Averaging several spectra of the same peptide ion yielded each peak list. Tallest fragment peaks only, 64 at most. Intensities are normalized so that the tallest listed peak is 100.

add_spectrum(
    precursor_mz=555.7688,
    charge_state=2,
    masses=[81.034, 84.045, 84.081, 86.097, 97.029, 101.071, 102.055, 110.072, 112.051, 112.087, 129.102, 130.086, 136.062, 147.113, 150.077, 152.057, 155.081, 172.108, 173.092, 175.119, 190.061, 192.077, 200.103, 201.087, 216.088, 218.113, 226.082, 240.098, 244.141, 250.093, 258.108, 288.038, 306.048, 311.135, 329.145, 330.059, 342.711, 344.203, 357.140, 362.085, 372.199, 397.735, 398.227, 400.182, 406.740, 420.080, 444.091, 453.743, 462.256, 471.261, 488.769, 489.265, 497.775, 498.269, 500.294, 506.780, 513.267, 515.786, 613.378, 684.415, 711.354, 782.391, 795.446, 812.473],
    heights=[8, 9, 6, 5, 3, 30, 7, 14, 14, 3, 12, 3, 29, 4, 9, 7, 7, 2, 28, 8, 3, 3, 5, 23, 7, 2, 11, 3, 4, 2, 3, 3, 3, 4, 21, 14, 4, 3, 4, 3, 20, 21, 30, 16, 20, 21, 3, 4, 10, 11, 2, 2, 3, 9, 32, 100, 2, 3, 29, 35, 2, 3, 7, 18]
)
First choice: AEQALKQS(ph)R, probability 99%
Monoisotopic mass: 1109.5230 Da; Intensity explained: 62%; Bond coverage: 5 of 8; Protein's organism: Escherichia coli; Order taken from the database: A1-E2, K6-S8
Fragment assignments:
- 84.045: Imm-E-H2O
- 84.081: Imm-K-NH3
- 86.097: Imm-L/I
- 101.071: Imm-Q
- 102.055: Imm-E
- 112.087: Imm-R-NH3
- 172.108: internal QA-CO
- 173.092: a2
- 175.119: y1
- 200.103: internal QA
- 201.087: b2
- 240.098: internal EQ-H2O
- 244.141: y2-H3PO4
- 258.108: internal EQ
- 311.135: b3-H2O
- 329.145: b3
- 342.711: y6-H3PO4++
- 372.199: y3-H3PO4
- 400.182: b4
- 406.740: y7-H3PO4++
- 471.261: y8-H3PO4++
- 500.294: y4-H3PO4
- 506.780: prec-H3PO4++
- 513.267: b5
- 613.378: y5-H3PO4
- 684.415: y6-H3PO4
- 711.354: y5
- 782.391: y6
- 812.473: y7-H3PO4

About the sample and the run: Taxonomy: Escherichia coli. Fragmentation was done with HCD.